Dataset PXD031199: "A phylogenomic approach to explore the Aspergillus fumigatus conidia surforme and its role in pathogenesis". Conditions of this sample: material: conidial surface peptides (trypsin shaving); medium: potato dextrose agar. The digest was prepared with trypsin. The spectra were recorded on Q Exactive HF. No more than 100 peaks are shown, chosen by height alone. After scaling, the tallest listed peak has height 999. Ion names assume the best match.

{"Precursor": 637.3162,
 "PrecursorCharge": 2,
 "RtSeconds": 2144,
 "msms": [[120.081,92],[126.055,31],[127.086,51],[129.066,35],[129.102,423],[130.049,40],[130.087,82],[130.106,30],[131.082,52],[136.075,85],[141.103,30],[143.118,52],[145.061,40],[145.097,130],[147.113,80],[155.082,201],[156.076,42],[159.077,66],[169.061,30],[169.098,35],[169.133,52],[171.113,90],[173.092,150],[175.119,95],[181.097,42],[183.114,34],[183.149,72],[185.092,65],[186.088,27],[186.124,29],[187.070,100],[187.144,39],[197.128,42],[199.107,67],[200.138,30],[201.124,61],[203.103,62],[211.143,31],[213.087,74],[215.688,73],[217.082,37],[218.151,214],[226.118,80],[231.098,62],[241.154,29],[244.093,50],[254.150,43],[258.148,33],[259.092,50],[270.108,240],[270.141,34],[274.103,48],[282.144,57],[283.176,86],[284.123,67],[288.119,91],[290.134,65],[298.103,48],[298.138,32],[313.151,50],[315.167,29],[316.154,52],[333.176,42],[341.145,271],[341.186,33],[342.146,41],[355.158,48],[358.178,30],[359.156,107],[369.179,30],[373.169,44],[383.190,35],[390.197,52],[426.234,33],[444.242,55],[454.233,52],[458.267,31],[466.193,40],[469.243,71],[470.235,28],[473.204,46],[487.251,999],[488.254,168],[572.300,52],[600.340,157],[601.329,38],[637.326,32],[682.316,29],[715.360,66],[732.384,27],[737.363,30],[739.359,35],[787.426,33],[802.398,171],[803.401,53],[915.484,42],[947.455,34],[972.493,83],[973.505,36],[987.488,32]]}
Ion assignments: [(147.113, "y1+"), (218.151, "y2+"), (333.176, "y3+"), (390.197, "y4+"), (487.251, "y5+"), (600.340, "y6+"), (715.360, "y7+"), (358.178, "y7++"), (802.398, "y8+"), (915.484, "y9+"), (972.493, "y10+"), (173.092, "b2+"), (359.156, "b4+"), (129.102, "y1-H2O+"), (130.087, "y1-NH3+"), (200.138, "y2-H2O+"), (201.124, "y2-NH3+"), (315.167, "y3-H2O+"), (316.154, "y3-NH3+"), (373.169, "y4-NH3+"), (469.243, "y5-H2O+"), (155.082, "b2-H2O+"), (284.123, "b3-H2O+"), (341.145, "b4-H2O+"), (454.233, "b5-H2O+"), (145.097, "a2+"), (143.118, "GL-CO internal"), (159.077, "EG-CO internal"), (169.061, "EG-H2O internal"), (171.113, "GL internal"), (183.149, "IP-CO internal"), (187.070, "EG internal"), (203.103, "TE-CO internal"), (211.143, "IP internal"), (213.087, "TE-H2O internal"), (231.098, "TE internal"), (244.093, "GDA internal"), (270.108, "PGD internal"), (288.119, "TEG internal"), (383.190, "DIPG internal"), (130.106, "y1-H2O+ M+1"), (342.146, "b4-H2O+ M+1"), (488.254, "y5+ M+1"), (803.401, "y8+ M+1")]
Suggested sequence: ATEGLSDIPGDAK
Confidence: high
Mods: none | Theoretical neutral mass: 1272.6198 Da | Intensity explained: 67% | Observed mass: 1272.618 Da